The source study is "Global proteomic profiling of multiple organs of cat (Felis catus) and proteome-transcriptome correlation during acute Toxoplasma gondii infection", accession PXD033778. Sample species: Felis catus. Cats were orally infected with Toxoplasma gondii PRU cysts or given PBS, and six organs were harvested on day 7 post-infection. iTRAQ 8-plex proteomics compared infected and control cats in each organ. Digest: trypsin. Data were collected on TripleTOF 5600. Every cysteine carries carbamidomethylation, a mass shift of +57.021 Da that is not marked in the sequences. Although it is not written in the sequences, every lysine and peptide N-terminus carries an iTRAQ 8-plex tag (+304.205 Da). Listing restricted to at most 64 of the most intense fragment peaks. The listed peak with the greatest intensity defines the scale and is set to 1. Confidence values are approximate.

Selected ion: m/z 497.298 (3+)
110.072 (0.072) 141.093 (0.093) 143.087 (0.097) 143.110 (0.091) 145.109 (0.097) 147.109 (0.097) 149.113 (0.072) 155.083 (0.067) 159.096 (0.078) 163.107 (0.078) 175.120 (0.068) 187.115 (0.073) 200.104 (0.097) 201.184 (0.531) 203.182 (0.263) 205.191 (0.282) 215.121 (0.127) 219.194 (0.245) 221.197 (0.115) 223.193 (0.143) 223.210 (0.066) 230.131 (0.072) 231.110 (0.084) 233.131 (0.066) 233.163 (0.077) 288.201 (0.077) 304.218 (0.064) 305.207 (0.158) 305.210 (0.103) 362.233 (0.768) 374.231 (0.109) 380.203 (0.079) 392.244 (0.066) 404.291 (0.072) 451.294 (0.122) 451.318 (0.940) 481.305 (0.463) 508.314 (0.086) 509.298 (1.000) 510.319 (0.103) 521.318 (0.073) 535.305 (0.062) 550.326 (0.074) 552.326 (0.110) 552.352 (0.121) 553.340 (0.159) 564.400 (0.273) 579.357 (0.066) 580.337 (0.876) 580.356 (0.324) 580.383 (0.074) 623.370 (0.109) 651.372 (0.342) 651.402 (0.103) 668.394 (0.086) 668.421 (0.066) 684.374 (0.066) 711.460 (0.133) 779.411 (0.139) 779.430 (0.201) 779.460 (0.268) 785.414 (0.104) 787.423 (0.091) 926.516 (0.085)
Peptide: GFAAQFIK, strong
Modified residues: only the fixed ones | Matched intensity: 48% | Backbone bonds with an ion: 7 of 7 | From protein: CCR4-NOT transcription complex subunit 1 (CNOT1, A0ABI7VZ54) | Location: 143-150 | Organism: Felis catus | Observed mass: 1488.872 Da | Residues whose order the peaks leave open: none
Peak identities: int AQ at 200.104, cleaved tag at 305.210, b1 at 362.233, y1 at 451.318, a2 at 481.305, b2 at 509.298, a3 at 552.352, y2 at 564.400, b3 at 580.337, b4 at 651.372, y3 at 711.460, b5 at 779.430, b6 at 926.516